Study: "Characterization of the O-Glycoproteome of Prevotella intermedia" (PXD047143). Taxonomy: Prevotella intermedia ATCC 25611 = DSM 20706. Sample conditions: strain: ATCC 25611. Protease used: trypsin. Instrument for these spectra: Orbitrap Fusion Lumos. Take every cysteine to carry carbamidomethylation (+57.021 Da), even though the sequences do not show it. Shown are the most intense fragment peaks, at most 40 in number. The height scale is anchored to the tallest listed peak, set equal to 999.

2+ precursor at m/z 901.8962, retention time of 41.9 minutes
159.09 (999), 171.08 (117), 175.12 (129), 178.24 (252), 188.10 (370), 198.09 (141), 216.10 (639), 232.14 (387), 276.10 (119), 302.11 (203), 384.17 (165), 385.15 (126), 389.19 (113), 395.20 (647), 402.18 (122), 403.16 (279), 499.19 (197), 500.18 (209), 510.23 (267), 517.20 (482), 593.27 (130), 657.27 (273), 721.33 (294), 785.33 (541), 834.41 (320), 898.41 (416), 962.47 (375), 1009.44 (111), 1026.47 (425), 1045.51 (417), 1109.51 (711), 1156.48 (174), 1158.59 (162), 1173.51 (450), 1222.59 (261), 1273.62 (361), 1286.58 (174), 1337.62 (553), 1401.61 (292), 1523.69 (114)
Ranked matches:
  NTWDIM(+15.99)QLQM(+15.99)DYGR (almost certain, 99%)
PTMs: oxidation on M6 and oxidation on M10
Formula: C76H115N21O26S2
Monoisotopic mass: 1801.7764 Da
Precursor mass error: +0.8 ppm
Intensity explained: 90%
Bonds covered: 12 of 13
Explained peaks: 159.09 [immonium W], 1109.51 [y9-CH4SO], 395.20 [y3], 216.10 [b2], 1337.62 [y11-CH4SO], 785.33 [y6], 517.20 [b4], 1173.51 [y9], 1026.47 [y8], 898.41 [y7], 232.14 [y2], 962.47 [y8-CH4SO], 188.10 [a2], 834.41 [y7-CH4SO], 721.33 [y6-CH4SO], 1401.61 [y11], 403.16 [TWD internal], 657.27 [y5], 510.23 [y4], 1222.59 [y10-CH4SO], 500.18 [b4-NH3], 302.11 [WD internal], 499.19 [b4-H2O], 1286.58 [y10], 1156.48 [y9-NH3], 384.17 [b3-H2O], 198.09 [b2-H2O], 593.27 [y5-CH4SO], 175.12 [y1], 385.15 [b3-NH3], 402.18 [b3], 276.10 [M(+15.99)Q internal], 1523.69 [y12-CH4SO], 389.19 [IM(+15.99)Q internal], 1009.44 [y8-NH3]